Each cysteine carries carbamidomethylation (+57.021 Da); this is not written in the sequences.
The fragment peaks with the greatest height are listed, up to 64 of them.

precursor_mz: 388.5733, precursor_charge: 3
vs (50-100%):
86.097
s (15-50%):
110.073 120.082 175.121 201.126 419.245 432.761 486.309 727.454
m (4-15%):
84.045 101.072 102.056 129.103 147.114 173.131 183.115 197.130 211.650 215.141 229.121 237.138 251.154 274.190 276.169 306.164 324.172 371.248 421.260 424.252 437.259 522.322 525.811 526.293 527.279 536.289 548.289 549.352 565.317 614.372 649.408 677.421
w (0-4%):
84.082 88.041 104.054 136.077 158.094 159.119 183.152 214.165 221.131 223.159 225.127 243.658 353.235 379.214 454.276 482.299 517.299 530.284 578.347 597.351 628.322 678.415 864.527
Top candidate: LSVHLQPITR, 99%
PTMs: none
Share of listed intensity explained: 67%
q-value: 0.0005
Protein match: U5 small nuclear ribonucleoprotein 200 kDa helicase (SNRNP200, O75643)
Residues: 1186-1195
Taxon: Homo sapiens
Peptide ends: one end was not made by the enzyme
Marked peaks: 84.045 [imm Q-NH3], 86.097 [imm L/I], 101.072 [imm Q], 110.073 [imm H], 158.094 [y1-NH3], 173.131 [a2], 175.121 [y1], 183.115 [b2-H2O], 197.130 [int. IT-H2O], 201.126 [b2], 215.141 [int. IT], 223.159 [int. HL-CO], 237.138 [int. VH], 243.658 [y4 2+], 251.154 [int. HL], 276.169 [y2], 324.172 [int. SVH], 371.248 [y3-H2O], 379.214 [int. HLQ], 419.245 [b4-H2O], 424.252 [y7-NH3 2+], 432.761 [y7 2+], 437.259 [b4], 482.299 [y8 2+], 486.309 [y4], 517.299 [y9-NH3 2+], 525.811 [y9 2+], 614.372 [y5], 727.454 [y6]

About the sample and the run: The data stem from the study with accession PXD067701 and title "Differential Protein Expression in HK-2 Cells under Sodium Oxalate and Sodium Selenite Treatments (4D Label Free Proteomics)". In terms of species, the sample is from Homo sapiens. Experimental condition: strain: HK-2; material: cells. Protein digestion was performed with trypsin. The measurements used Q Exactive as the mass spectrometer and HCD for fragmentation.